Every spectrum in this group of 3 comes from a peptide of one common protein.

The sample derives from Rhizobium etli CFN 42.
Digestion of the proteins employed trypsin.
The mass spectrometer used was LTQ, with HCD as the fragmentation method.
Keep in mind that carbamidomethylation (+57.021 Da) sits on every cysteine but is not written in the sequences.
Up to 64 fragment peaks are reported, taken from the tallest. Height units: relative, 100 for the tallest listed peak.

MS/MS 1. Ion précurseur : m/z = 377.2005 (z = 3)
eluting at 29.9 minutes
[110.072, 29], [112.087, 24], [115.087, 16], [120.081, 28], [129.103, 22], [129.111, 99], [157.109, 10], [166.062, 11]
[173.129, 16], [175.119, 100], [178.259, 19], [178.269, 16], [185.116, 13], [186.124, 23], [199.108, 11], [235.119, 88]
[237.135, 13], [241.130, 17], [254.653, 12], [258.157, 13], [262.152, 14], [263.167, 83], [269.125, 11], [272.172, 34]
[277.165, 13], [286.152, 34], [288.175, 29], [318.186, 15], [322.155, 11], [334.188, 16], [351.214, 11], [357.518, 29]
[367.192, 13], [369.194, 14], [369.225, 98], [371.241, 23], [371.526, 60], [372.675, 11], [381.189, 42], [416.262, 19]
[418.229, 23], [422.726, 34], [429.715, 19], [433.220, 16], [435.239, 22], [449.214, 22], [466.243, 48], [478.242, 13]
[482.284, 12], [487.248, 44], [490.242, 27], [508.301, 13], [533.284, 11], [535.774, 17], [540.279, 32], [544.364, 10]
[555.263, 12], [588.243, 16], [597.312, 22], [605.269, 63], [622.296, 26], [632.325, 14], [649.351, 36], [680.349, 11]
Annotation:
y(1) +R: 175.119
y(2) +P: 272.172
y(3) +P: 369.225
y(3)++: 185.116
y(4)++ +R: 263.167
y(7)++ +FGD: 422.726
y(8)++ +E: 487.248
b(2) +RE: 286.152
b(3) +F: 433.220
b(4) +G: 490.242
b(5) +D: 605.269
b(6)++ +R: 381.189
b(7)++ +P: 429.715
b(8)++ +P: 478.242
y(1)-H2O: 157.109
y(3)-H2O: 351.214
y(4)-NH3: 508.301
y(4)-NH3++: 254.653
y(6)-NH3: 680.349
b(2)-NH3: 269.125
b(5)-NH3: 588.243
b(6)-NH3++: 372.675
a(2): 258.157
parent-NH3+++: 371.526
internal DRPP: 466.243
imm R-NH3: 112.087
imm F: 120.081
Call: REFGDRPPR
Posterior probability: 99%

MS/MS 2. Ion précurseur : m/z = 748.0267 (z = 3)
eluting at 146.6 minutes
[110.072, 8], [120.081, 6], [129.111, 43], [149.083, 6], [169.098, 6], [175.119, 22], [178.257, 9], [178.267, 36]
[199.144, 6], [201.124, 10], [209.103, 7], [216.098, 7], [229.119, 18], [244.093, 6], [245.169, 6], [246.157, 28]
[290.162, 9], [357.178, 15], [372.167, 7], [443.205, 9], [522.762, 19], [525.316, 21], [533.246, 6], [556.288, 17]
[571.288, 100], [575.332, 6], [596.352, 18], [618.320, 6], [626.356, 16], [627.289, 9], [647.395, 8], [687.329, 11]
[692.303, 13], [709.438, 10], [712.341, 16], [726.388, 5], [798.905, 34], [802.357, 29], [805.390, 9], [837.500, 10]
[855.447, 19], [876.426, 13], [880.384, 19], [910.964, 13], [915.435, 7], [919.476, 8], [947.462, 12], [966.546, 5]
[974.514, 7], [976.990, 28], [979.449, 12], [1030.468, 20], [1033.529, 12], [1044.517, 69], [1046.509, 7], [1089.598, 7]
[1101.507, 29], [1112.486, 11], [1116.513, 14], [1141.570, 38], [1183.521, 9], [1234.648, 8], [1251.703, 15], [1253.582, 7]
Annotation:
y(1) +R: 175.119
y(5): 692.303
y(6) +I: 805.390
y(7) +A: 876.426
y(8) +A: 947.462
y(9) +P: 1044.517
y(9)++: 522.762
y(10) +P: 1141.570
y(10)++: 571.288
b(2) +AH: 209.103
b(3) +Y: 372.167
b(4) +A: 443.205
b(5) +L: 556.288
b(6) +M: 687.329
b(7) +D: 802.357
b(8) +I: 915.435
b(9) +D: 1030.468
b(10) +A: 1101.507
internal AP: 169.098
internal DI-CO: 201.124
internal DI: 229.119
imm H: 110.072
Call: AHYALMDIDAPPAAIQEMER
Posterior probability: 99%

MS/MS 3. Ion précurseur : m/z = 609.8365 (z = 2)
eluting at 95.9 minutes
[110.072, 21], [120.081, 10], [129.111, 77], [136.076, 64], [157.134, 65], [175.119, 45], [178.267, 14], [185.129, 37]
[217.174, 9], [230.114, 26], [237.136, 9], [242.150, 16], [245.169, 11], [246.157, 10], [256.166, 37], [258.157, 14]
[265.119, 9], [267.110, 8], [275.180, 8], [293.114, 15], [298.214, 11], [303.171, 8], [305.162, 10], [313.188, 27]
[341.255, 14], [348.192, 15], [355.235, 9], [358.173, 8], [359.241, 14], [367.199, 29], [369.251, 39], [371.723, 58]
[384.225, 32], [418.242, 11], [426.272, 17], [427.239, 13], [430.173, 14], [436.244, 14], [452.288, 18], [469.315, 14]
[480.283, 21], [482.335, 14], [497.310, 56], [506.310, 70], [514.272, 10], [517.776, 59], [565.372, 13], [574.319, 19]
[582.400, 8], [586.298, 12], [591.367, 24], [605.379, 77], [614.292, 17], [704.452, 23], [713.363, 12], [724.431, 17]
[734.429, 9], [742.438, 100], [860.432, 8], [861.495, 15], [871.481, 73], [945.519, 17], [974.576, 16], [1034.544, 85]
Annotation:
y(1) +R: 175.119
y(2) +A: 246.157
y(3) +L: 359.241
y(4) +F: 506.310
y(5) +V: 605.379
y(6) +H: 742.438
y(6)++: 371.723
y(7) +E: 871.481
y(7)++: 436.244
y(8) +Y: 1034.544
y(8)++: 517.776
y(9)++ +L: 574.319
b(2) +AL: 185.129
b(3) +Y: 348.192
b(5) +EH: 614.292
b(6) +V: 713.363
b(7) +F: 860.432
y(7)-H2O++: 427.239
a(2): 157.134
a(5): 586.298
internal HV: 237.136
internal YE-CO: 265.119
internal EH: 267.110
internal YE: 293.114
internal YEH: 430.173
imm H: 110.072
imm F: 120.081
imm Y: 136.076
Call: ALYEHVFLAR
Posterior probability: 99%

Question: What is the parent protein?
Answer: Small ribosomal subunit protein bS6 (rpsF, Q2KA93).

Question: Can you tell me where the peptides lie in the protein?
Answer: ALYEHVFLAR (2-11), AHYALMDIDAPPAAIQEMER (58-77), REFGDRPPR (124-132).

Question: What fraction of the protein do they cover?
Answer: They cover 26% of the protein, 39 of its 152 residues.